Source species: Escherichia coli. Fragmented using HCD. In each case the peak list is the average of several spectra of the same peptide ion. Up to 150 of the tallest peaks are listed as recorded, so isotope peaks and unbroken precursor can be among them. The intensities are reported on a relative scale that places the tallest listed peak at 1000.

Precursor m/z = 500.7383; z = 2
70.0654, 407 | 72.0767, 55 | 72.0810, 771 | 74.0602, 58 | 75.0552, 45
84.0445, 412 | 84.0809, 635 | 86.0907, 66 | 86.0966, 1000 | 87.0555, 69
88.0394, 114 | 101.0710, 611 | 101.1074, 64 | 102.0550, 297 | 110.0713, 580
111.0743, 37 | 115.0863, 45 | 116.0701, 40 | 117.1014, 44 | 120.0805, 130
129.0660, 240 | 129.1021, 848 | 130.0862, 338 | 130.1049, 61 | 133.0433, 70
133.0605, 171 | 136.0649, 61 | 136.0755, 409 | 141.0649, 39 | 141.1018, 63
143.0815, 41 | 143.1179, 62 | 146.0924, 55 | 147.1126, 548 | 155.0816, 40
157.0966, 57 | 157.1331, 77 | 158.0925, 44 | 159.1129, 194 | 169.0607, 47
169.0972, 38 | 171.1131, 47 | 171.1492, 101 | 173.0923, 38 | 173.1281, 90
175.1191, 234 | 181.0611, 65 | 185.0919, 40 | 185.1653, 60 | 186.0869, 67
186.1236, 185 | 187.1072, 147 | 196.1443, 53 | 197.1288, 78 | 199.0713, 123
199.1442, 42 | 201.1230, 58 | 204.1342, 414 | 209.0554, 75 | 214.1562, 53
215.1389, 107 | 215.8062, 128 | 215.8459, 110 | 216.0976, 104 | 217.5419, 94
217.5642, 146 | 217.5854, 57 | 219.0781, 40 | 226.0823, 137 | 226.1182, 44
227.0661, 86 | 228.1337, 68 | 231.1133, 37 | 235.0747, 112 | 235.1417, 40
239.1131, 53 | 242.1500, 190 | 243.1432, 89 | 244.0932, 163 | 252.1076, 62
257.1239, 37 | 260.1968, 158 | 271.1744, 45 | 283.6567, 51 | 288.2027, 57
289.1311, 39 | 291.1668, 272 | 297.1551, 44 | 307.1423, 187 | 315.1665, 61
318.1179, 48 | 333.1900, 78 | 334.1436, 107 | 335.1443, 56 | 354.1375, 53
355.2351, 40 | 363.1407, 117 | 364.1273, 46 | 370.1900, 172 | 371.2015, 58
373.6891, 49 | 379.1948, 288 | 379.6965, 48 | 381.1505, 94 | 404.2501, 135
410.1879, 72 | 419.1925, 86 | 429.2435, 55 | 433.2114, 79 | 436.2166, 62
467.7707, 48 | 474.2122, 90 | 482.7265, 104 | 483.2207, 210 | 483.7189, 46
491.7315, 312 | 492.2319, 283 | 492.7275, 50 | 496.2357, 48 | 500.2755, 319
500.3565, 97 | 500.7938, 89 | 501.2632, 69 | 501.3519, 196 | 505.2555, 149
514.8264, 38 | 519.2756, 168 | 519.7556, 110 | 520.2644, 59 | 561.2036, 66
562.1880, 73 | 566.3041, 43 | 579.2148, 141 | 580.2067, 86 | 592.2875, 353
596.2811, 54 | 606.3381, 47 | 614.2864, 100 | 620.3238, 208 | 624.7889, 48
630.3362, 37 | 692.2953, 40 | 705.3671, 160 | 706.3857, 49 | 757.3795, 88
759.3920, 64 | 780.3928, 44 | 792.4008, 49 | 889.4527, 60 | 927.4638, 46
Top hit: ENHTDISGK [0.99]
Formula: C40H65N13O17
Organism: Escherichia coli
Order taken from the database: none
Interpreted peaks: 74.0602 (imm(T)), 84.0445 (imm(E-H2O)), 84.0809 (imm(K-NH3)), 86.0966 (imm(L/I)), 87.0555 (imm(N)), 88.0394 (imm(D)), 101.1074 (imm(K)), 102.0550 (a1), 110.0713 (imm(H)), 111.0743 (imm(H) M+1), 129.1021 (y1-H2O), 130.0862 (y1-NH3), 130.1049 (y1-H2O M+1), 147.1126 (y1), 186.1236 (y2-H2O), 187.1072 (y2-NH3), 204.1342 (y2), 216.0976 (a2), 226.0823 (b2-H2O), 227.0661 (b2-NH3), 244.0932 (b2), 291.1668 (y3), 354.1375 (int HTD), 363.1407 (b3-H2O), 364.1273 (b3-NH3), 370.1900 (y7-H2O²⁺), 379.1948 (y7²⁺), 379.6965 (y7²⁺ M+1), 381.1505 (b3), 404.2501 (y4), 436.2166 (y8²⁺), 491.7315 (p-H2O²⁺), 492.2319 (p-H2O²⁺ M+1), 492.7275 (p-H2O²⁺ M+2), 519.2756 (y5), 579.2148 (b5-H2O), 620.3238 (y6), 692.2953 (b6-H2O), 757.3795 (y7)